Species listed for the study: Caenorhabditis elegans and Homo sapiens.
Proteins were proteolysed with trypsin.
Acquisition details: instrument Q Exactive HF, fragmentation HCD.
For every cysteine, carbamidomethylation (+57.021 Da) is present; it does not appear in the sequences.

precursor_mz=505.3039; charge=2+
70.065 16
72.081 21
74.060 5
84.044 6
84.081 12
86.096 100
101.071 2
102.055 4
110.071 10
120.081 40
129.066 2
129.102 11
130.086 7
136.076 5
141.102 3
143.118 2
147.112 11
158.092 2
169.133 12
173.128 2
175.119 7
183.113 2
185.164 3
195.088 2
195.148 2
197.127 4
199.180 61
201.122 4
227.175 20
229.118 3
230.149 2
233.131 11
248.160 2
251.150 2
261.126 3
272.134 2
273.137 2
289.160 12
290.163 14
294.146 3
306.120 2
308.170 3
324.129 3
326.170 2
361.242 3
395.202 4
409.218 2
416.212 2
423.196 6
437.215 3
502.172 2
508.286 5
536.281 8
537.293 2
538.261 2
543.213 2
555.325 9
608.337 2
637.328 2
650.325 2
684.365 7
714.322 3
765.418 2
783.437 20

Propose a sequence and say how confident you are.
LIVEGHLTK - confident

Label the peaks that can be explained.
72.081 [imm(V)]; 74.060 [imm(T)]; 84.044 [imm(E-H2O)]; 84.081 [imm(K-NH3)]; 86.096 [imm(L/I)]; 102.055 [imm(E)]; 110.071 [imm(H)]; 129.102 [y1-H2O]; 130.086 [y1-NH3]; 147.112 [y1]; 195.088 [int(GH)]; 199.180 [a2]; 201.122 [int(VE-CO)]; 227.175 [b2]; 229.118 [int(VE)]; 230.149 [y2-H2O]; 248.160 [y2]; 251.150 [int(HL)]; 306.120 [int(EGH-H2O)]; 308.170 [int(GHL)]; 324.129 [int(EGH)]; 361.242 [y3]; 409.218 [int(GHLT)]; 423.196 [int(VEGH)]; 437.215 [int(EGHL)]; 555.325 [y5]; 684.365 [y6]; 765.418 [y7-H2O]; 783.437 [y7]

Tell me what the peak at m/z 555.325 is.
m/z 555.325 corresponds to y5, i.e. the last 5 residues (GHLTK), charge 1+.

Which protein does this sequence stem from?
Sarcolemmal membrane-associated protein (SLMAP, Q14BN4, Homo sapiens), residues 419 to 427.

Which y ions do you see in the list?
y1, y2, y3, y5, y6 and y7.